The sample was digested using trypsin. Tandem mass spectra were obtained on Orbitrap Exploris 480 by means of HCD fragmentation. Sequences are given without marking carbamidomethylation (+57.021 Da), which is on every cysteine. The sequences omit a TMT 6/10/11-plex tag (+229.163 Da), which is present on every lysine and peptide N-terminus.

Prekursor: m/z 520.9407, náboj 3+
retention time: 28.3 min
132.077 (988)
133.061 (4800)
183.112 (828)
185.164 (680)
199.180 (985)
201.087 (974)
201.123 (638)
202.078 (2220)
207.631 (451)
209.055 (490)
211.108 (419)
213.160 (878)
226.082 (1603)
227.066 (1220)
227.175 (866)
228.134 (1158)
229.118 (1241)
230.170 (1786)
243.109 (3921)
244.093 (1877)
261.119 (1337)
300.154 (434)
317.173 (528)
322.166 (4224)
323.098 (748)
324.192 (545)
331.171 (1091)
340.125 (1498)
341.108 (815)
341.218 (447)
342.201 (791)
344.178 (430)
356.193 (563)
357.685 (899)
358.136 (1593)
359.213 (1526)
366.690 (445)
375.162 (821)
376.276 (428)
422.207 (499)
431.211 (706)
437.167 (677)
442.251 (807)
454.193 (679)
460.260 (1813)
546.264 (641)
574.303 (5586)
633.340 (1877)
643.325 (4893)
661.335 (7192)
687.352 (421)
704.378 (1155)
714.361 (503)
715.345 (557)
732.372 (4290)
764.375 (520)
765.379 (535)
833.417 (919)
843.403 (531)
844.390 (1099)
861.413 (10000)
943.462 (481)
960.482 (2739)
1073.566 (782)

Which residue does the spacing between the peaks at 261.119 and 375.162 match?
The residue matching the gap of 114.043 is asparagine (N), residue mass 114.043.

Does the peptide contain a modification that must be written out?
No modifications to list.

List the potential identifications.
ETNSAEVLLNQN, 0.99

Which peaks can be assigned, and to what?
- y1, 133.06
- int(VL-CO), 185.16
- int(LL-CO), 199.18
- int(AE), 201.09
- int(EV-CO), 201.12
- int(EV-H2O), 211.11
- int(VL), 213.16
- int(LL), 227.18
- int(LN), 228.13
- int(EV), 229.12
- whole tag, 230.17
- y2-H2O, 243.11
- y2-NH3, 244.09
- y2, 261.12
- int(AEV), 300.15
- int(EVL-H2O), 324.19
- int(LLN), 341.22
- int(EVL), 342.20
- int(LNQ), 356.19
- y3-NH3, 358.14
- b1, 359.21
- y3, 375.16
- b2-H2O, 442.25
- b2, 460.26
- b3, 574.30
- a4, 633.34
- b4-H2O, 643.33
- b4, 661.34
- a5, 704.38
- b5-H2O, 714.36
- b5-NH3, 715.35
- b5, 732.37
- a6, 833.42
- b6-H2O, 843.40
- b6-NH3, 844.39
- b6, 861.41
- b7-NH3, 943.46
- b7, 960.48
- b8, 1073.57

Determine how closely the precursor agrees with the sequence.
Since the calculated m/z is 520.9404, the error works out to +0.6 ppm.

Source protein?
Small ribosomal subunit protein bS1 (EU348_08640, A0A411DLT2, Chryseobacterium indologenes), residues 4 to 15; number of other genes with the same peptide: 1.

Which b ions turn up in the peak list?
b1, b2, b3, b4, b5, b6, b7 and b8.

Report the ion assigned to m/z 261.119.
You are looking at y2 at m/z 261.119, which corresponds to the last 2 residues (QN), charge 1+.